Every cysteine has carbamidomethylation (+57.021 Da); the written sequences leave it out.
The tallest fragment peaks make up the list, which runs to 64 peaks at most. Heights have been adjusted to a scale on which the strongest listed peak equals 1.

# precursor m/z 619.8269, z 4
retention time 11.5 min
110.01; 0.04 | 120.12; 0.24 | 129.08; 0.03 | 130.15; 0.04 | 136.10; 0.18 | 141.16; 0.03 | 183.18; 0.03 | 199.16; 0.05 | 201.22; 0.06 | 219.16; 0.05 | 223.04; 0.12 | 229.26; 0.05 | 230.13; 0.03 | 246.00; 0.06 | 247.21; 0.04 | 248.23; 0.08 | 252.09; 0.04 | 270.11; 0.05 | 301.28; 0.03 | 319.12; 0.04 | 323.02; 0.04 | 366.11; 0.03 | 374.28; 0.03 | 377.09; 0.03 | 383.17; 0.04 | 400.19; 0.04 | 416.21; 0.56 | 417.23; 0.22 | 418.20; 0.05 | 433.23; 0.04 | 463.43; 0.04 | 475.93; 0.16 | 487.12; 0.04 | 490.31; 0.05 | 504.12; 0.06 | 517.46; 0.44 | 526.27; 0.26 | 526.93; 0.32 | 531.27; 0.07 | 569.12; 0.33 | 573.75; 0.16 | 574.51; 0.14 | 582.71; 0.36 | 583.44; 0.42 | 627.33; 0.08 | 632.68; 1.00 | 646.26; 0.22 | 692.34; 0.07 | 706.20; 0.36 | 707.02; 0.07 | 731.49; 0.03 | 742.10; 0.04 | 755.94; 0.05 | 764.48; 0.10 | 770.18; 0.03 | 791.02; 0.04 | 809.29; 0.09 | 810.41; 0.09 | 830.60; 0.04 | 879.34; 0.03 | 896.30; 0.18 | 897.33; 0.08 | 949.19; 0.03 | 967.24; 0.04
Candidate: FIRPLHEGTLVFVASYDDPATK
Match confidence: near certain
Modifications: none
Molecular formula: C115H174N28O33
Calculated monoisotopic mass: 2475.2798 Da
Share of listed intensity explained: 56%
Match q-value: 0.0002
Residues whose order the peaks leave open: F1-L5, E7-G8, V13-A14, T21-K22
Interpreted peaks:
110.01; 0.04 = immonium H | 120.12; 0.24 = immonium F | 129.08; 0.03 = y1-H2O | 130.15; 0.04 = unassigned | 136.10; 0.18 = immonium Y | 141.16; 0.03 = unassigned | 183.18; 0.03 = unassigned | 199.16; 0.05 = unassigned | 201.22; 0.06 = unassigned | 219.16; 0.05 = unassigned | 223.04; 0.12 = unassigned | 229.26; 0.05 = unassigned | 230.13; 0.03 = unassigned | 246.00; 0.06 = unassigned | 247.21; 0.04 = unassigned | 248.23; 0.08 = y2 | 252.09; 0.04 = unassigned | 270.11; 0.05 = unassigned | 301.28; 0.03 = unassigned | 319.12; 0.04 = y3 | 323.02; 0.04 = unassigned | 366.11; 0.03 = unassigned | 374.28; 0.03 = unassigned | 377.09; 0.03 = unassigned | 383.17; 0.04 = unassigned | 400.19; 0.04 = b3-NH3 | 416.21; 0.56 = y4 | 417.23; 0.22 = unassigned | 418.20; 0.05 = unassigned | 433.23; 0.04 = unassigned | 463.43; 0.04 = unassigned | 475.93; 0.16 = b8²⁺ | 487.12; 0.04 = unassigned | 490.31; 0.05 = unassigned | 504.12; 0.06 = unassigned | 517.46; 0.44 = unassigned | 526.27; 0.26 = b9²⁺ | 526.93; 0.32 = unassigned | 531.27; 0.07 = y5 | 569.12; 0.33 = unassigned | 573.75; 0.16 = b10-H2O²⁺ | 574.51; 0.14 = unassigned | 582.71; 0.36 = b10²⁺ | 583.44; 0.42 = unassigned | 627.33; 0.08 = b5 | 632.68; 1.00 = b11²⁺ | 646.26; 0.22 = y6 | 692.34; 0.07 = unassigned | 706.20; 0.36 = b12²⁺ | 707.02; 0.07 = unassigned | 731.49; 0.03 = unassigned | 742.10; 0.04 = unassigned | 755.94; 0.05 = unassigned | 764.48; 0.10 = b6 | 770.18; 0.03 = unassigned | 791.02; 0.04 = b14²⁺ | 809.29; 0.09 = y7 | 810.41; 0.09 = unassigned | 830.60; 0.04 = unassigned | 879.34; 0.03 = y8-NH3 | 896.30; 0.18 = y8 | 897.33; 0.08 = y8+i | 949.19; 0.03 = unassigned | 967.24; 0.04 = unassigned

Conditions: Proteins were proteolysed with trypsin. The instrument used was Orbitrap Fusion Lumos. Fragment masses are of low resolution, good to about 0.5 m/z.